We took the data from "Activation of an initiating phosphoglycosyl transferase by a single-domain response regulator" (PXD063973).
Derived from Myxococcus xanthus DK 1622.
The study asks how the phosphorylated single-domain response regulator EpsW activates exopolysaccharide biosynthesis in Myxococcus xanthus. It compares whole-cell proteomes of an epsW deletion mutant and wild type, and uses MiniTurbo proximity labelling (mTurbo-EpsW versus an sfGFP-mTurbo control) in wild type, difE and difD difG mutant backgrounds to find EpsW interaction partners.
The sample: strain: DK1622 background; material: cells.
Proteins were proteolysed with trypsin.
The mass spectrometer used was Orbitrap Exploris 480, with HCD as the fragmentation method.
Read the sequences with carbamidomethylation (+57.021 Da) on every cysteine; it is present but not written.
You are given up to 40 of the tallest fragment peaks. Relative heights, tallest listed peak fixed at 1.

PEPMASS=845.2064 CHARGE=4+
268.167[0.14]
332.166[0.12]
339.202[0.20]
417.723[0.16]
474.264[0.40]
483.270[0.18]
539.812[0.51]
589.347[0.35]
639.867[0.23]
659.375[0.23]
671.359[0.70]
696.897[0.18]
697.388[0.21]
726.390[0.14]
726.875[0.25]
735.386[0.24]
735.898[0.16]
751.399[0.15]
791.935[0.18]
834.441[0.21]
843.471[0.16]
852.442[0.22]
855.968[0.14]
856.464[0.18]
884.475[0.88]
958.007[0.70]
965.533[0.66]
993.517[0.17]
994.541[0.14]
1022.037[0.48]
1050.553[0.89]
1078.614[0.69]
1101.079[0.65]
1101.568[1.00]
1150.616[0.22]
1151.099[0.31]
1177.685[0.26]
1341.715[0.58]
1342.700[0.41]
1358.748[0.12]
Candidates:
1. APVAPSEVTLLVTGGAFGQLQPSEGKGGAAELLGR (80%)
2. PAVAPSEVTLLVTGGAFGQLQPSEGKGGAAELLGR (15%)
Observed mass: 3376.796 Da
Annotation (first sequence): 1050.55: y22++, 884.48: y18++, 958.01: y19++, 671.36: y14++, 1078.61: b11, 965.53: b10, 1101.08: y23++, 1341.72: y14, 1022.04: y21++, 1177.69: b12, 726.88: y15-NH3++, 735.39: y15++, 852.44: b9, 1150.62: y24++, 834.44: b9-H2O, 339.20: b4, 856.46: y17++ isotope, 791.94: y16++, 993.52: y20++, 843.47: y9, 751.40: b8, 726.39: y15-H2O++, 268.17: b3, 855.97: y17++